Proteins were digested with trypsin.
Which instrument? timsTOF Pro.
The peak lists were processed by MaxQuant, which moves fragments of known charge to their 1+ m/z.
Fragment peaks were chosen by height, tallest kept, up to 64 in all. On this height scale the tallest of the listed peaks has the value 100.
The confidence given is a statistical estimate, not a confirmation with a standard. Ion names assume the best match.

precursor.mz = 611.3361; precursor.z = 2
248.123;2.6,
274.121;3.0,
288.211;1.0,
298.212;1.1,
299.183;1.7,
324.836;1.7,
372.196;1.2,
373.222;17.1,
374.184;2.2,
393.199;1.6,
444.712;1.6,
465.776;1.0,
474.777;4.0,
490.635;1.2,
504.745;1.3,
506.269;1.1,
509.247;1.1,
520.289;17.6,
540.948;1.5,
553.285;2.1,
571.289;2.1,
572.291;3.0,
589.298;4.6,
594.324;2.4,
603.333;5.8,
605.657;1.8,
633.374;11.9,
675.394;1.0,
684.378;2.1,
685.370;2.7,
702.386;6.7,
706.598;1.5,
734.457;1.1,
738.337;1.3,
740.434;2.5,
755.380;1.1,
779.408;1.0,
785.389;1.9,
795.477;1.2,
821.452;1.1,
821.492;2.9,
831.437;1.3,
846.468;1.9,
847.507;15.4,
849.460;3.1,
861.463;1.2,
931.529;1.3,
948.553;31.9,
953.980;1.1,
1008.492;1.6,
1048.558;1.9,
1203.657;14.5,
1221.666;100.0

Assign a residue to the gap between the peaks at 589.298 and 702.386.
The gap comes to 113.088. The residue that fits is leucine or isoleucine (L/I), residue mass 113.084.

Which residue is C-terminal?
It is arginine (R).

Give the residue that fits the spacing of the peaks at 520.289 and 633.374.
The two peaks differ by 113.085; this matches leucine or isoleucine (L/I), residue mass 113.084.

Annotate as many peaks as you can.
1221.666 → precursor
948.553 → y7
520.289 → y4
373.222 → y3
847.507 → y6
633.374 → y5
702.386 → b5
589.298 → b4
474.777 → y7++
849.460 → b6
274.121 → b2
685.370 → b5-NH3
684.378 → b5-H2O
571.289 → b4-H2O
831.437 → b6-H2O
931.529 → y7-NH3
465.776 → y7-H2O++

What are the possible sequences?
C[+57.0215]LTK[+86.0368]LFPTR [fairly high, 90%]

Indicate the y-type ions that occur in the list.
y3, y4, y5, y6 and y7.

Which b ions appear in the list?
b2, b4, b5 and b6.

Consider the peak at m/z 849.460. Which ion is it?
That's b6 at m/z 849.460, in other words the first 6 residues (CLTKLF), charge 1+.